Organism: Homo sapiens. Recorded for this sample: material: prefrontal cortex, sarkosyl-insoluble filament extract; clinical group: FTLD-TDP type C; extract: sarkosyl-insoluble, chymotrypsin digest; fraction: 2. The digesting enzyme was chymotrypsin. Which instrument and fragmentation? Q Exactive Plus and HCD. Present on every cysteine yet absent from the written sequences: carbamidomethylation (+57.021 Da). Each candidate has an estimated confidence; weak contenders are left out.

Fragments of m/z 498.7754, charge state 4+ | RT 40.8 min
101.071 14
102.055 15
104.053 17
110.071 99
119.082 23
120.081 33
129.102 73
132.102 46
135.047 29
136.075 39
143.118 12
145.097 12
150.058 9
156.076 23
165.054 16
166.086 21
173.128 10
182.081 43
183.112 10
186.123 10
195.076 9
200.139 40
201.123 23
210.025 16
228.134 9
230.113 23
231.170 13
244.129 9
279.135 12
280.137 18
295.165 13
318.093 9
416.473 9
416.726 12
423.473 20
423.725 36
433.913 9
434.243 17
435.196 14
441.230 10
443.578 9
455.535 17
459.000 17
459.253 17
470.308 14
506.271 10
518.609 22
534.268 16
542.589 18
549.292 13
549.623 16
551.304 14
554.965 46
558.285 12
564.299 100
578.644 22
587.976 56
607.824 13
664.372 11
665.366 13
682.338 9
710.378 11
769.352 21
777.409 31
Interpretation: TQKKAEVEGKDLPEHAVL (fairly confident)
Elemental formula: C87H146N24O29; Intensity explained: 35%; From protein: Heterogeneous nuclear ribonucleoprotein U (HNRNPU, Q00839); Location: 617-634; Cleavage: one end was not made by the enzyme
Labelled peaks: {"y1": 132.102, "y2": 231.170, "y6": 665.366, "b2": 230.113, "b11^2": 607.824, "b12^2": 664.372, "b14^2": 777.409, "b14^3": 518.609, "b15^3": 564.299, "b16^3": 587.976, "internal PEHA": 435.196, "internal PEHAV": 534.268, "immonium Q": 101.071, "immonium E": 102.055, "immonium H": 110.071}